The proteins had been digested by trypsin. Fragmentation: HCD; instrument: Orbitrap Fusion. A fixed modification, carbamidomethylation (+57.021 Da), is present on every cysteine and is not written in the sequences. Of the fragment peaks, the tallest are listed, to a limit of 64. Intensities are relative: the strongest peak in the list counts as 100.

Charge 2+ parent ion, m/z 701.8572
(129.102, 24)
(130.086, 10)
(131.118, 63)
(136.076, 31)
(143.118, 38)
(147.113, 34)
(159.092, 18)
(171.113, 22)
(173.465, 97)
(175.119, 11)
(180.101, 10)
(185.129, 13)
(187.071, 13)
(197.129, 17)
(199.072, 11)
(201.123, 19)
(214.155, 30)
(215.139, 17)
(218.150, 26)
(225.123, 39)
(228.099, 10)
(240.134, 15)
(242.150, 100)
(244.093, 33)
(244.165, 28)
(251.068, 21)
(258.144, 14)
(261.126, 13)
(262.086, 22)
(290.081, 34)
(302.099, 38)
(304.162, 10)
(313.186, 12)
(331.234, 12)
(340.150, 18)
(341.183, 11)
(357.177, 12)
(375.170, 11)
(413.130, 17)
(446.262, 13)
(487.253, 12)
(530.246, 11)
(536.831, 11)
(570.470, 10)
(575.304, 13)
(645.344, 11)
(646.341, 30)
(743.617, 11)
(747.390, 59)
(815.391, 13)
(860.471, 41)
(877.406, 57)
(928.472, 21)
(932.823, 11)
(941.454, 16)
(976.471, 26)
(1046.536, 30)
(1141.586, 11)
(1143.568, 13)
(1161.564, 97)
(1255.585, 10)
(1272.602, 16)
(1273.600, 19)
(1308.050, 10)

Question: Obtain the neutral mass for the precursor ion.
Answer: Using (m/z − 1.00728) × 2, the mass is 1401.700 Da.

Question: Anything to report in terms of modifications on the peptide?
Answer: Nope.

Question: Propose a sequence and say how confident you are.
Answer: LQDGEITAEDLAK
ID confidence: 99%
Runners-up: -

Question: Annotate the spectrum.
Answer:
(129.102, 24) y(1)-H2O
(130.086, 10) y(1)-NH3
(131.118, 63) none
(136.076, 31) none
(143.118, 38) none
(147.113, 34) y(1)
(159.092, 18) none
(171.113, 22) none
(173.465, 97) none
(175.119, 11) none
(180.101, 10) none
(185.129, 13) none
(187.071, 13) none
(197.129, 17) none
(199.072, 11) none
(201.123, 19) y(2)-NH3
(214.155, 30) a(2)
(215.139, 17) none
(218.150, 26) y(2)
(225.123, 39) b(2)-NH3
(228.099, 10) none
(240.134, 15) none
(242.150, 100) b(2)
(244.093, 33) none
(244.165, 28) none
(251.068, 21) none
(258.144, 14) none
(261.126, 13) none
(262.086, 22) none
(290.081, 34) none
(302.099, 38) internal DGE
(304.162, 10) none
(313.186, 12) none
(331.234, 12) y(3)
(340.150, 18) b(3)-NH3
(341.183, 11) none
(357.177, 12) b(3)
(375.170, 11) none
(413.130, 17) none
(446.262, 13) y(4)
(487.253, 12) none
(530.246, 11) none
(536.831, 11) none
(570.470, 10) none
(575.304, 13) y(5)
(645.344, 11) none
(646.341, 30) y(6)
(743.617, 11) none
(747.390, 59) y(7)
(815.391, 13) none
(860.471, 41) y(8)
(877.406, 57) none
(928.472, 21) none
(932.823, 11) none
(941.454, 16) none
(976.471, 26) none
(1046.536, 30) y(10)
(1141.586, 11) none
(1143.568, 13) none
(1161.564, 97) y(11)
(1255.585, 10) none
(1272.602, 16) y(12)-NH3
(1273.600, 19) y(12)-NH3 13C
(1308.050, 10) none

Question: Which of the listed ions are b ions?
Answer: b2 and b3.

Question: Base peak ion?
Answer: At m/z 242.150 the ion is b(2), which denotes the first 2 residues (LQ), charge 1+.

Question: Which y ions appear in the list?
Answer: y1, y2, y3, y4, y5, y6, y7, y8, y10 and y11.